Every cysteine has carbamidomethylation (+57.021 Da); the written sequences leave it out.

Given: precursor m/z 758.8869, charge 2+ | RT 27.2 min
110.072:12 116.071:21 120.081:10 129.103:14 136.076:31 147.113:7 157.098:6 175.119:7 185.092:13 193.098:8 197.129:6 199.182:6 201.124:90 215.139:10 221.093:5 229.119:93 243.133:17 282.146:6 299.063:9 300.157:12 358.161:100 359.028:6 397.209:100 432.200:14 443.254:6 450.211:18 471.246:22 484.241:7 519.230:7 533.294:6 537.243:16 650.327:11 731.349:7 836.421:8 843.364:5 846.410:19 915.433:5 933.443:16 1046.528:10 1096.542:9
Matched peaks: 358.161: b3+ | 397.209: y4+ | 229.119: b2+ | 201.124: a2+ | 471.246: b4+ | 116.071: y1+ | 846.410: y9+ | 450.211: PAGHS internal | 243.133: LE internal | 933.443: y10+ | 185.092: y2-H2O+ | 110.072: imm H | 300.157: y3+ | 215.139: LE-CO internal | 1046.528: y11+ | 484.241: y5+ | 731.349: y8-H2O+ | 443.254: a4+ | 282.146: y3-H2O+ | 915.433: y10-H2O+
Peptide call: DLEILSPAGHSPPSP 99%
PTMs: none; Chemical formula: C67H105N17O23; Monoisotopic mass: 1515.7569 Da; Error: +1.5 ppm; Share of listed intensity explained: 76%; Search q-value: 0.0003; Precursor neutral mass: 1515.759 Da

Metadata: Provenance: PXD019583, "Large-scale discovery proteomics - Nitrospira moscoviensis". Taxon: Nitrospira moscoviensis. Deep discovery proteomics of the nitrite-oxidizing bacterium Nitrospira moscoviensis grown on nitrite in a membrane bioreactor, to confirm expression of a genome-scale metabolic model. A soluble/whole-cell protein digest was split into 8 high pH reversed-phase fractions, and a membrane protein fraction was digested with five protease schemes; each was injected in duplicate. The sample: strain: M-1; genome: NZ_CP011801.1; material: cells; medium: NOB mineral salts medium with nitrite; setting: membrane bioreactor, steady state; extract: membrane protein fraction (DDM solubilised). Digestion of the proteins employed trypsin. Data acquired on Q Exactive.